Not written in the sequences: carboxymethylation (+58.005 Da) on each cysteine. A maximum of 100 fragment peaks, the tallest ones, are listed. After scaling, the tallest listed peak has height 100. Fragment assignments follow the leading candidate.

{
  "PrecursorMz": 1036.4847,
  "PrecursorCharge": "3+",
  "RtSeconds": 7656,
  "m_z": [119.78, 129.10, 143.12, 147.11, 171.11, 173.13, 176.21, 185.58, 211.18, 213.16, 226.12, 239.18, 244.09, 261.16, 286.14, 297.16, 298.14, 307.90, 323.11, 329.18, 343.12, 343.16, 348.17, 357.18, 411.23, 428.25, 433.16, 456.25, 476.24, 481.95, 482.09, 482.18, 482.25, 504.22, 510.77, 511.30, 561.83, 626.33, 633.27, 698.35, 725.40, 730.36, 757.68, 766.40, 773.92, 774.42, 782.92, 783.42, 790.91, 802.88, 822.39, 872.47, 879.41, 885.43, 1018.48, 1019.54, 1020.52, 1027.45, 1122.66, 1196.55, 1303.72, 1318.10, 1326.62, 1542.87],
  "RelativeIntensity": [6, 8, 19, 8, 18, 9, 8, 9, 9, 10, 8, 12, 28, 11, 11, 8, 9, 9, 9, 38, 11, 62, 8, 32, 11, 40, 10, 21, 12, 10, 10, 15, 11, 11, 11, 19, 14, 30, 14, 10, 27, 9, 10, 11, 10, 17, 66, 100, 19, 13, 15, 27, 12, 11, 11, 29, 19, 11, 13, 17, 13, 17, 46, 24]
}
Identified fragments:
147.11: y1 +K
261.16: y2 +N
511.30: y4 +HI
626.33: y5 +D
725.40: y6 +V
872.47: y7 +F
1019.54: y8 +F
1196.55: y20 2+
1326.62: y22 2+ +PY
171.11: b2 +VA
343.16: b4 +GD
456.25: b5 +L
129.10: y1-H2O
822.39: y14-H2O 2+
1318.10: y22-NH3 2+
698.35: b7-H2O
143.12: a2
428.25: a5
244.09: int AGD
286.14: int GDL
357.18: int AGDL
633.27: int PYGWE
Best hit: VAGDLPYGWEQETDENGQVFFVDHINK
Conf.: 90%
Mods: none | Precursor error: +0.5 ppm | Cleavages seen: 11 of 26 | Organism: Homo sapiens | Observed mass: 3106.432 Da | Residues whose order the peaks leave open: V1-A2, G3-D4, P6-Y7, G8-V19, H24-I25

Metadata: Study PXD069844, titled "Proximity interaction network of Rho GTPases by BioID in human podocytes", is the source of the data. The sample was prepared from Homo sapiens. Experimental condition: material: immortalized podocytes, streptavidin pulldown; treatment: BioID bait Rac1; genotype: wild type. Peptides were generated by digestion with trypsin. Recorded on Orbitrap Fusion.